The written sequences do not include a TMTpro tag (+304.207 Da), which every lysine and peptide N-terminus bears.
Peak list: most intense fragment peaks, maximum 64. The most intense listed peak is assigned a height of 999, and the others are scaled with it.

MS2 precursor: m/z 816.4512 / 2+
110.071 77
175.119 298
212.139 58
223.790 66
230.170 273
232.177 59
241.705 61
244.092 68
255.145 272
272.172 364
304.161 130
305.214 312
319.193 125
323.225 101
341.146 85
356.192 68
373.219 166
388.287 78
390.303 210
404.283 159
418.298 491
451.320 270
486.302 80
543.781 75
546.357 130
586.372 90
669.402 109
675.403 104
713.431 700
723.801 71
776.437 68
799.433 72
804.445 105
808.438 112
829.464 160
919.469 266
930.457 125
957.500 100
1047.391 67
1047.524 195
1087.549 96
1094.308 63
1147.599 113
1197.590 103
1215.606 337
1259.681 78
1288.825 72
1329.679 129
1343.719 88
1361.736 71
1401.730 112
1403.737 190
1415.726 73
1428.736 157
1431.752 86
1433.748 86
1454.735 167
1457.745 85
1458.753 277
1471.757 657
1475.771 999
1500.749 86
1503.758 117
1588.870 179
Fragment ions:
- 175.119: y1
- 255.145: y2-NH3
- 272.172: y2
- 305.214: cleaved tag
- 356.192: y3-NH3
- 373.219: y3
- 390.303: a1
- 418.298: b1
- 486.302: y4
- 546.357: b2
- 675.403: b3
- 713.431: y6
- 804.445: b4
- 919.469: b5
- 957.500: y8
- 1047.524: b6
- 1259.681: b8
Leading candidate: LQEEN(deam)QVITPR
Confidence: very high
Mods: deamidation on N5; Chemical formula: C64[13C]7H119N17[15N]2O24; Monoisotopic mass: 1630.8851 Da; Error: +1.7 ppm; Share of listed intensity explained: 36%; Source protein: Villin-1 (Vil1, Q62468); Observed mass: 1630.888 Da; Residues whose order the peaks leave open: none

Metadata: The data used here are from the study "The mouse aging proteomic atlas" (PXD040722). The sample originates from Mus musculus. Proteolysis: trypsin. Instrument of acquisition: Orbitrap Fusion Lumos.